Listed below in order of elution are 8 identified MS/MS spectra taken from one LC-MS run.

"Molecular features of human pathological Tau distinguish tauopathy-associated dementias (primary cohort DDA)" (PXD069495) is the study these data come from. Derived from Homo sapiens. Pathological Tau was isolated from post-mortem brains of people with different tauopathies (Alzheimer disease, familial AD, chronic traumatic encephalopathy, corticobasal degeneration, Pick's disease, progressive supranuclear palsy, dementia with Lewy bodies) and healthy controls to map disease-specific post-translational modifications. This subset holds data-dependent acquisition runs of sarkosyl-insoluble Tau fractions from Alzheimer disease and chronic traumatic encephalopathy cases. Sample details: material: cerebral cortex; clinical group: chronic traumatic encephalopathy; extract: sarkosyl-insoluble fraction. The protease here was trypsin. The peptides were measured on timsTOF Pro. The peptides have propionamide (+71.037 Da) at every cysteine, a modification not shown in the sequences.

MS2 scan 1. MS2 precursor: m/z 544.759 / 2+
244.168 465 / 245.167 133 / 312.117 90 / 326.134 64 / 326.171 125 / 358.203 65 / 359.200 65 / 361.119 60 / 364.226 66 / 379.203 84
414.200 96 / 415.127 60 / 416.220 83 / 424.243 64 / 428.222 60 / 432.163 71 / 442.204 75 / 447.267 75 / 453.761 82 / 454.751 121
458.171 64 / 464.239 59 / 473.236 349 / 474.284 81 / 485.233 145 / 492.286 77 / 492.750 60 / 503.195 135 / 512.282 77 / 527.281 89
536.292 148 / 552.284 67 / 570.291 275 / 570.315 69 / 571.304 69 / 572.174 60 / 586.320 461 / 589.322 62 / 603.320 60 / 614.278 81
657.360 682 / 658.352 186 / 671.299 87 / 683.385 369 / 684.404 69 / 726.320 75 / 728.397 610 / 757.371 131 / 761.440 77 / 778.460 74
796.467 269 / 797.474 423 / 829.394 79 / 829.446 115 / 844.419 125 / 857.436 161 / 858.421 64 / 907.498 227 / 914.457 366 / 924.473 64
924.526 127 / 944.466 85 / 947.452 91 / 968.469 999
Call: CGEAALNDPK
Est. probability: 0.99
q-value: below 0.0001
Taxon: Homo sapiens
Marked peaks:
244.168 465 = y2 / 245.167 133 = unknown / 312.117 90 = unknown / 326.134 64 = unknown / 326.171 125 = unknown / 358.203 65 = unknown / 359.200 65 = unknown / 361.119 60 = b3 / 364.226 66 = unknown / 379.203 84 = unknown
414.200 96 = int(ALND) / 415.127 60 = unknown / 416.220 83 = unknown / 424.243 64 = unknown / 428.222 60 = unknown / 432.163 71 = unknown / 442.204 75 = unknown / 447.267 75 = unknown / 453.761 82 = unknown / 454.751 121 = unknown
458.171 64 = unknown / 464.239 59 = unknown / 473.236 349 = y4 / 474.284 81 = unknown / 485.233 145 = unknown / 492.286 77 = unknown / 492.750 60 = unknown / 503.195 135 = b5 / 512.282 77 = unknown / 527.281 89 = unknown
536.292 148 = unknown / 552.284 67 = unknown / 570.291 275 = unknown / 570.315 69 = unknown / 571.304 69 = unknown / 572.174 60 = unknown / 586.320 461 = y5 / 589.322 62 = unknown / 603.320 60 = unknown / 614.278 81 = unknown
657.360 682 = y6 / 658.352 186 = unknown / 671.299 87 = unknown / 683.385 369 = unknown / 684.404 69 = unknown / 726.320 75 = unknown / 728.397 610 = y7 / 757.371 131 = unknown / 761.440 77 = unknown / 778.460 74 = unknown
796.467 269 = unknown / 797.474 423 = unknown / 829.394 79 = unknown / 829.446 115 = unknown / 844.419 125 = unknown / 857.436 161 = y8 / 858.421 64 = unknown / 907.498 227 = unknown / 914.457 366 = y9 / 924.473 64 = unknown
924.526 127 = unknown / 944.466 85 = unknown / 947.452 91 = unknown / 968.469 999 = unknown

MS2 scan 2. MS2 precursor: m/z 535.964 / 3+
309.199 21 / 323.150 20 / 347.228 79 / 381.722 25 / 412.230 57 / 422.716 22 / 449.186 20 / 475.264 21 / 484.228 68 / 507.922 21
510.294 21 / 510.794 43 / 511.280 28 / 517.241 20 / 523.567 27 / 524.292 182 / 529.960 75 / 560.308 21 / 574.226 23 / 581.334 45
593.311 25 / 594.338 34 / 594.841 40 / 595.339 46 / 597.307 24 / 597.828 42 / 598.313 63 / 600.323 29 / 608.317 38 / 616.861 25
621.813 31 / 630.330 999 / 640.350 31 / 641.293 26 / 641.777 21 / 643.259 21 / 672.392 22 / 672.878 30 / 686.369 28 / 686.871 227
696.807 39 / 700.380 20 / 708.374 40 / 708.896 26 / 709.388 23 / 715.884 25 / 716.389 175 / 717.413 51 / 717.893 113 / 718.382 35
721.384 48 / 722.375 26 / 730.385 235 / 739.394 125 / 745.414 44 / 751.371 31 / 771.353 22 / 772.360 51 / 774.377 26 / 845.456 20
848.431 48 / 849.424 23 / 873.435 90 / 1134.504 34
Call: GPTRPPRPSTPDLSK
Est. probability: 0.90
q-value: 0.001
Taxon: Homo sapiens
Marked peaks:
309.199 21 = unknown / 323.150 20 = unknown / 347.228 79 = y3 / 381.722 25 = b7^2+ / 412.230 57 = b4 / 422.716 22 = unknown / 449.186 20 = unknown / 475.264 21 = unknown / 484.228 68 = unknown / 507.922 21 = unknown
510.294 21 = unknown / 510.794 43 = unknown / 511.280 28 = unknown / 517.241 20 = unknown / 523.567 27 = unknown / 524.292 182 = b10^2+ / 529.960 75 = p-H2O^3+ / 560.308 21 = unknown / 574.226 23 = unknown / 581.334 45 = unknown
593.311 25 = unknown / 594.338 34 = unknown / 594.841 40 = unknown / 595.339 46 = unknown / 597.307 24 = unknown / 597.828 42 = y11^2+ / 598.313 63 = unknown / 600.323 29 = unknown / 608.317 38 = unknown / 616.861 25 = unknown
621.813 31 = b12-NH3^2+ / 630.330 999 = b12^2+ / 640.350 31 = unknown / 641.293 26 = unknown / 641.777 21 = unknown / 643.259 21 = unknown / 672.392 22 = unknown / 672.878 30 = unknown / 686.369 28 = unknown / 686.871 227 = b13^2+
696.807 39 = unknown / 700.380 20 = unknown / 708.374 40 = unknown / 708.896 26 = unknown / 709.388 23 = unknown / 715.884 25 = unknown / 716.389 175 = unknown / 717.413 51 = unknown / 717.893 113 = y13-NH3^2+ / 718.382 35 = unknown
721.384 48 = b14-H2O^2+ / 722.375 26 = unknown / 730.385 235 = b14^2+ / 739.394 125 = unknown / 745.414 44 = b7-NH3 / 751.371 31 = unknown / 771.353 22 = unknown / 772.360 51 = unknown / 774.377 26 = unknown / 845.456 20 = unknown
848.431 48 = unknown / 849.424 23 = unknown / 873.435 90 = unknown / 1134.504 34 = unknown

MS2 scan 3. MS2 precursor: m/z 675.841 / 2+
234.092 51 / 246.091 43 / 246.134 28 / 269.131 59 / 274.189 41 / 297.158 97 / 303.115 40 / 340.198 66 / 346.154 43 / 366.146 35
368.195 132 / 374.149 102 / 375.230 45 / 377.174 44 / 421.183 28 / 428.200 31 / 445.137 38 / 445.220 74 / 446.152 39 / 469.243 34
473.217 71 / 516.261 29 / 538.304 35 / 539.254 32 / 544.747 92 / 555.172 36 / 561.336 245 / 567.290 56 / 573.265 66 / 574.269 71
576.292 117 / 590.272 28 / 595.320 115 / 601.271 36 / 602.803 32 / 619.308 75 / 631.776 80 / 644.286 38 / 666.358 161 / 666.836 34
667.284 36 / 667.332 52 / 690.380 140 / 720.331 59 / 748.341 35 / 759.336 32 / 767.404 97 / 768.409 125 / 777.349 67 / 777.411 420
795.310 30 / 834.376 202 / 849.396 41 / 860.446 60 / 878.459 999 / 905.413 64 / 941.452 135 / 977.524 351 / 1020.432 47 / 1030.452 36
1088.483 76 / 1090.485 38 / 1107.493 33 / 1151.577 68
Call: AGACVTSESTVVR
Est. probability: 0.99
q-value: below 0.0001
Taxon: Homo sapiens
Marked peaks:
234.092 51 = unknown / 246.091 43 = int(AC) / 246.134 28 = unknown / 269.131 59 = unknown / 274.189 41 = y2 / 297.158 97 = unknown / 303.115 40 = int(GAC) / 340.198 66 = unknown / 346.154 43 = a4 / 366.146 35 = unknown
368.195 132 = unknown / 374.149 102 = b4 / 375.230 45 = unknown / 377.174 44 = unknown / 421.183 28 = unknown / 428.200 31 = unknown / 445.137 38 = unknown / 445.220 74 = a5 / 446.152 39 = unknown / 469.243 34 = unknown
473.217 71 = b5 / 516.261 29 = unknown / 538.304 35 = unknown / 539.254 32 = unknown / 544.747 92 = unknown / 555.172 36 = unknown / 561.336 245 = y5 / 567.290 56 = y10-H2O^2+ / 573.265 66 = unknown / 574.269 71 = b6
576.292 117 = y10^2+ / 590.272 28 = unknown / 595.320 115 = unknown / 601.271 36 = unknown / 602.803 32 = y11-H2O^2+ / 619.308 75 = unknown / 631.776 80 = unknown / 644.286 38 = unknown / 666.358 161 = unknown / 666.836 34 = p-H2O^2+
667.284 36 = unknown / 667.332 52 = p-NH3^2+ / 690.380 140 = y6 / 720.331 59 = unknown / 748.341 35 = unknown / 759.336 32 = unknown / 767.404 97 = unknown / 768.409 125 = unknown / 777.349 67 = unknown / 777.411 420 = y7
795.310 30 = unknown / 834.376 202 = unknown / 849.396 41 = unknown / 860.446 60 = y8-H2O / 878.459 999 = y8 / 905.413 64 = unknown / 941.452 135 = unknown / 977.524 351 = y9 / 1020.432 47 = unknown / 1030.452 36 = unknown
1088.483 76 = unknown / 1090.485 38 = unknown / 1107.493 33 = unknown / 1151.577 68 = y10
Another precursor seems to contribute: DSQDAGGFGPEDR, charge 2, m/z 675.78; its peaks: b4 446.15, y5 573.27, y6 720.33, y7 777.35, y8 834.38, y9 905.41

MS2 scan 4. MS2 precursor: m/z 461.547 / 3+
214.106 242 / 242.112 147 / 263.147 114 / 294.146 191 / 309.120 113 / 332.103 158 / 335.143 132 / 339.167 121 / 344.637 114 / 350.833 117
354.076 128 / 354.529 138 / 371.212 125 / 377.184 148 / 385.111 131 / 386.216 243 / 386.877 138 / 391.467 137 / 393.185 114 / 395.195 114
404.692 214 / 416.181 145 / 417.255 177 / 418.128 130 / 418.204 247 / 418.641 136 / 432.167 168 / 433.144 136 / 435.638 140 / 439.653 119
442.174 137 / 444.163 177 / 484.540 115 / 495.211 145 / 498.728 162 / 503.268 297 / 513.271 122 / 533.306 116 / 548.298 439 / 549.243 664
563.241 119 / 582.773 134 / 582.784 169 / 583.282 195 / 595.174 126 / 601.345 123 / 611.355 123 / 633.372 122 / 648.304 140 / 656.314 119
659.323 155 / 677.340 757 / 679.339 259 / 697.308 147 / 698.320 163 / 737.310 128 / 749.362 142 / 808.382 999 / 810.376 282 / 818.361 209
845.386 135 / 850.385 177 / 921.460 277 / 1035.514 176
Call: SMENIMEMNKR
Est. probability: 0.99
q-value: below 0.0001
Taxon: Homo sapiens
Marked peaks:
214.106 242 = unknown / 242.112 147 = unknown / 263.147 114 = unknown / 294.146 191 = unknown / 309.120 113 = unknown / 332.103 158 = unknown / 335.143 132 = unknown / 339.167 121 = unknown / 344.637 114 = unknown / 350.833 117 = unknown
354.076 128 = unknown / 354.529 138 = unknown / 371.212 125 = unknown / 377.184 148 = unknown / 385.111 131 = unknown / 386.216 243 = unknown / 386.877 138 = unknown / 391.467 137 = unknown / 393.185 114 = unknown / 395.195 114 = unknown
404.692 214 = y6^2+ / 416.181 145 = unknown / 417.255 177 = y3 / 418.128 130 = unknown / 418.204 247 = unknown / 418.641 136 = unknown / 432.167 168 = unknown / 433.144 136 = unknown / 435.638 140 = unknown / 439.653 119 = unknown
442.174 137 = unknown / 444.163 177 = b4-H2O / 484.540 115 = unknown / 495.211 145 = unknown / 498.728 162 = unknown / 503.268 297 = unknown / 513.271 122 = unknown / 533.306 116 = unknown / 548.298 439 = y4 / 549.243 664 = unknown
563.241 119 = unknown / 582.773 134 = unknown / 582.784 169 = y9^2+ / 583.282 195 = y9^2+ isotope / 595.174 126 = unknown / 601.345 123 = unknown / 611.355 123 = unknown / 633.372 122 = unknown / 648.304 140 = y10^2+ / 656.314 119 = unknown
659.323 155 = y5-H2O / 677.340 757 = y5 / 679.339 259 = unknown / 697.308 147 = unknown / 698.320 163 = unknown / 737.310 128 = unknown / 749.362 142 = unknown / 808.382 999 = y6 / 810.376 282 = unknown / 818.361 209 = unknown
845.386 135 = unknown / 850.385 177 = unknown / 921.460 277 = y7 / 1035.514 176 = y8

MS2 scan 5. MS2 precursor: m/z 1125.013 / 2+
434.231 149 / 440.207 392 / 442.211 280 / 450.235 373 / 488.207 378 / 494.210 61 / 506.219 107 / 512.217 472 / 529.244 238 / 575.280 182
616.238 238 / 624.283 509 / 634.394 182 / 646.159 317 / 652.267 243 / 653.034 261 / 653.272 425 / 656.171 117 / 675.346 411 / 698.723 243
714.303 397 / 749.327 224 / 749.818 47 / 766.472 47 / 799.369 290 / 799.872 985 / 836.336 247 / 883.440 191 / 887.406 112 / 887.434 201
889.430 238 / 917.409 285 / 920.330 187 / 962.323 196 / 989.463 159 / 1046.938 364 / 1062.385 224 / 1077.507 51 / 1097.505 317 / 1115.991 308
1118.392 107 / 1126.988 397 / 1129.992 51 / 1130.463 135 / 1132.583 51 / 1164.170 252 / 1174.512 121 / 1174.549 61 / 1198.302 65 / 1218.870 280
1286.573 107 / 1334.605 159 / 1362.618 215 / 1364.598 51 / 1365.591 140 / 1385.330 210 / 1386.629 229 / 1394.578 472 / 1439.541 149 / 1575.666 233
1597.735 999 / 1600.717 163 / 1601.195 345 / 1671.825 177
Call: ASTAFCPPAASSEAPDGPSSTAR
Est. probability: 0.90
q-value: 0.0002
Taxon: Homo sapiens
Marked peaks:
434.231 149 = y4 / 440.207 392 = unknown / 442.211 280 = unknown / 450.235 373 = unknown / 488.207 378 = unknown / 494.210 61 = unknown / 506.219 107 = unknown / 512.217 472 = unknown / 529.244 238 = unknown / 575.280 182 = unknown
616.238 238 = unknown / 624.283 509 = unknown / 634.394 182 = unknown / 646.159 317 = unknown / 652.267 243 = b6 / 653.034 261 = unknown / 653.272 425 = unknown / 656.171 117 = unknown / 675.346 411 = y7 / 698.723 243 = unknown
714.303 397 = unknown / 749.327 224 = b7 / 749.818 47 = unknown / 766.472 47 = unknown / 799.369 290 = y17^2+ / 799.872 985 = unknown / 836.336 247 = unknown / 883.440 191 = unknown / 887.406 112 = unknown / 887.434 201 = y9
889.430 238 = unknown / 917.409 285 = b9 / 920.330 187 = unknown / 962.323 196 = unknown / 989.463 159 = unknown / 1046.938 364 = unknown / 1062.385 224 = unknown / 1077.507 51 = unknown / 1097.505 317 = unknown / 1115.991 308 = p-H2O^2+
1118.392 107 = unknown / 1126.988 397 = unknown / 1129.992 51 = unknown / 1130.463 135 = unknown / 1132.583 51 = unknown / 1164.170 252 = unknown / 1174.512 121 = unknown / 1174.549 61 = y12 / 1198.302 65 = unknown / 1218.870 280 = unknown
1286.573 107 = unknown / 1334.605 159 = a14 / 1362.618 215 = b14 / 1364.598 51 = unknown / 1365.591 140 = unknown / 1385.330 210 = unknown / 1386.629 229 = y15-NH3 / 1394.578 472 = unknown / 1439.541 149 = unknown / 1575.666 233 = unknown
1597.735 999 = y17 / 1600.717 163 = unknown / 1601.195 345 = unknown / 1671.825 177 = unknown

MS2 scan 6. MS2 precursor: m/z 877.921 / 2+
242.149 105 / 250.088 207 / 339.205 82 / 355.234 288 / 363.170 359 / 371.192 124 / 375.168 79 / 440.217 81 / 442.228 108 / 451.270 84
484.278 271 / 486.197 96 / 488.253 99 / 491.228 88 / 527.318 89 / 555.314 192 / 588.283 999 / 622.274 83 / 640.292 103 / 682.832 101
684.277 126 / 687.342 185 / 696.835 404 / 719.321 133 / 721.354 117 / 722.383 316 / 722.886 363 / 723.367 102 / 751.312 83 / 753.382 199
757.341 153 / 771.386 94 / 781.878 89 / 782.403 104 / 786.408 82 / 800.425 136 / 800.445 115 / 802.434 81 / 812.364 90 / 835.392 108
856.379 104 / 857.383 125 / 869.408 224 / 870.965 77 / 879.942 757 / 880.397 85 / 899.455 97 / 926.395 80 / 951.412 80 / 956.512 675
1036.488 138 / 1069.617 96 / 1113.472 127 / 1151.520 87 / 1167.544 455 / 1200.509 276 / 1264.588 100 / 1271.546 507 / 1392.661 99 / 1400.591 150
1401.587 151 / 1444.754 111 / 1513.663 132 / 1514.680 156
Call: IQLEASEQHMPQLGC
Est. probability: 0.99
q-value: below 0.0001
Taxon: Homo sapiens
Marked peaks:
242.149 105 = b2 / 250.088 207 = y2 / 339.205 82 = unknown / 355.234 288 = b3 / 363.170 359 = y3 / 371.192 124 = int(QLE) / 375.168 79 = unknown / 440.217 81 = unknown / 442.228 108 = int(QLEA) / 451.270 84 = unknown
484.278 271 = b4 / 486.197 96 = unknown / 488.253 99 = unknown / 491.228 88 = y4 / 527.318 89 = a5 / 555.314 192 = b5 / 588.283 999 = y5 / 622.274 83 = unknown / 640.292 103 = unknown / 682.832 101 = unknown
684.277 126 = unknown / 687.342 185 = unknown / 696.835 404 = b12^2+ / 719.321 133 = y6 / 721.354 117 = unknown / 722.383 316 = unknown / 722.886 363 = unknown / 723.367 102 = unknown / 751.312 83 = unknown / 753.382 199 = b13^2+
757.341 153 = y13^2+ / 771.386 94 = b7 / 781.878 89 = b14^2+ / 782.403 104 = unknown / 786.408 82 = unknown / 800.425 136 = unknown / 800.445 115 = unknown / 802.434 81 = unknown / 812.364 90 = y14-H2O^2+ / 835.392 108 = unknown
856.379 104 = y7 / 857.383 125 = unknown / 869.408 224 = p-NH3^2+ / 870.965 77 = unknown / 879.942 757 = unknown / 880.397 85 = unknown / 899.455 97 = b8 / 926.395 80 = unknown / 951.412 80 = unknown / 956.512 675 = unknown
1036.488 138 = b9 / 1069.617 96 = unknown / 1113.472 127 = y9 / 1151.520 87 = unknown / 1167.544 455 = b10 / 1200.509 276 = y10 / 1264.588 100 = b11 / 1271.546 507 = y11 / 1392.661 99 = b12 / 1400.591 150 = y12
1401.587 151 = y12 isotope / 1444.754 111 = unknown / 1513.663 132 = y13 / 1514.680 156 = unknown

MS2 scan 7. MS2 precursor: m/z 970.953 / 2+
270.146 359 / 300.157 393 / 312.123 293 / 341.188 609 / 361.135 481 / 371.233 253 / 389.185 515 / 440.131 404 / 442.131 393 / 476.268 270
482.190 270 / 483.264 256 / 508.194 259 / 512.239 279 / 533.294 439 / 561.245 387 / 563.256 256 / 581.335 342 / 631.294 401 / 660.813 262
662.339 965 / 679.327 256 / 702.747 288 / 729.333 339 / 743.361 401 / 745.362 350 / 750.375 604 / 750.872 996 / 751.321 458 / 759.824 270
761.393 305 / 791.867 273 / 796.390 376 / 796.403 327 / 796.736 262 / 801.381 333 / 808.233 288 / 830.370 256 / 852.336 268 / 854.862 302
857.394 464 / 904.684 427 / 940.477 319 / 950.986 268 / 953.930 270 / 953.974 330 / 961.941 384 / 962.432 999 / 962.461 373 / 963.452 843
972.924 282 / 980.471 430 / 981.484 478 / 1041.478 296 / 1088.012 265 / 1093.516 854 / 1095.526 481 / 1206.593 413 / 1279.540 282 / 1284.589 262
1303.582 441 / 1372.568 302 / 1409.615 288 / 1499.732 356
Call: ISSASDCINSMVEGSELK
Est. probability: 0.99
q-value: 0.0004
Taxon: Homo sapiens
Marked peaks:
270.146 359 = b3-H2O / 300.157 393 = unknown / 312.123 293 = unknown / 341.188 609 = b4-H2O / 361.135 481 = int(SASD) / 371.233 253 = y3-H2O / 389.185 515 = unknown / 440.131 404 = unknown / 442.131 393 = unknown / 476.268 270 = y4
482.190 270 = unknown / 483.264 256 = unknown / 508.194 259 = unknown / 512.239 279 = unknown / 533.294 439 = y5 / 561.245 387 = b6 / 563.256 256 = unknown / 581.335 342 = unknown / 631.294 401 = unknown / 660.813 262 = unknown
662.339 965 = y6 / 679.327 256 = unknown / 702.747 288 = unknown / 729.333 339 = unknown / 743.361 401 = unknown / 745.362 350 = unknown / 750.375 604 = unknown / 750.872 996 = unknown / 751.321 458 = unknown / 759.824 270 = unknown
761.393 305 = y7 / 791.867 273 = y14^2+ / 796.390 376 = unknown / 796.403 327 = unknown / 796.736 262 = unknown / 801.381 333 = unknown / 808.233 288 = unknown / 830.370 256 = b8-H2O / 852.336 268 = unknown / 854.862 302 = unknown
857.394 464 = unknown / 904.684 427 = unknown / 940.477 319 = unknown / 950.986 268 = unknown / 953.930 270 = unknown / 953.974 330 = unknown / 961.941 384 = p-H2O^2+ / 962.432 999 = b9 / 962.461 373 = y9-NH3 / 963.452 843 = unknown
972.924 282 = unknown / 980.471 430 = unknown / 981.484 478 = unknown / 1041.478 296 = unknown / 1088.012 265 = unknown / 1093.516 854 = y10 / 1095.526 481 = unknown / 1206.593 413 = y11 / 1279.540 282 = unknown / 1284.589 262 = unknown
1303.582 441 = unknown / 1372.568 302 = unknown / 1409.615 288 = unknown / 1499.732 356 = unknown

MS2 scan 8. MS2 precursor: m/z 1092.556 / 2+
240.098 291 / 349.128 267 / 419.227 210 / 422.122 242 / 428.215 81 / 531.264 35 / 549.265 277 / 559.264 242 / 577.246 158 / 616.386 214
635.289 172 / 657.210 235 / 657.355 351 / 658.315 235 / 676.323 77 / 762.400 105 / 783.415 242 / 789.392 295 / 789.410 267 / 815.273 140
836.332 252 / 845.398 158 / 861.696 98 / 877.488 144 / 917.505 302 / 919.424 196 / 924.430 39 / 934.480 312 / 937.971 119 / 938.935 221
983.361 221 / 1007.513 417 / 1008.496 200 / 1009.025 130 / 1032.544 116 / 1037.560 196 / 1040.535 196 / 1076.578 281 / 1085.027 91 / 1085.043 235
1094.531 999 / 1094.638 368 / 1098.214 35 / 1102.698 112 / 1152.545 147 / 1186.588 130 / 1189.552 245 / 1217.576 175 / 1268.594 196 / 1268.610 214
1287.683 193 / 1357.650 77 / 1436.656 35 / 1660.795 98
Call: VAEQTFIKDDYLETISSPK
Est. probability: 0.90
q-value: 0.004
Taxon: Homo sapiens
Marked peaks:
240.098 291 = unknown / 349.128 267 = unknown / 419.227 210 = unknown / 422.122 242 = unknown / 428.215 81 = b4 / 531.264 35 = unknown / 549.265 277 = unknown / 559.264 242 = unknown / 577.246 158 = unknown / 616.386 214 = unknown
635.289 172 = unknown / 657.210 235 = unknown / 657.355 351 = unknown / 658.315 235 = b6-H2O / 676.323 77 = b6 / 762.400 105 = unknown / 783.415 242 = unknown / 789.392 295 = unknown / 789.410 267 = b7 / 815.273 140 = unknown
836.332 252 = unknown / 845.398 158 = unknown / 861.696 98 = unknown / 877.488 144 = unknown / 917.505 302 = b8 / 919.424 196 = unknown / 924.430 39 = unknown / 934.480 312 = y16-NH3^2+ / 937.971 119 = unknown / 938.935 221 = unknown
983.361 221 = unknown / 1007.513 417 = y17^2+ / 1008.496 200 = unknown / 1009.025 130 = unknown / 1032.544 116 = b9 / 1037.560 196 = y9 / 1040.535 196 = unknown / 1076.578 281 = unknown / 1085.027 91 = unknown / 1085.043 235 = unknown
1094.531 999 = unknown / 1094.638 368 = unknown / 1098.214 35 = unknown / 1102.698 112 = unknown / 1152.545 147 = unknown / 1186.588 130 = unknown / 1189.552 245 = unknown / 1217.576 175 = unknown / 1268.594 196 = unknown / 1268.610 214 = unknown
1287.683 193 = unknown / 1357.650 77 = unknown / 1436.656 35 = unknown / 1660.795 98 = unknown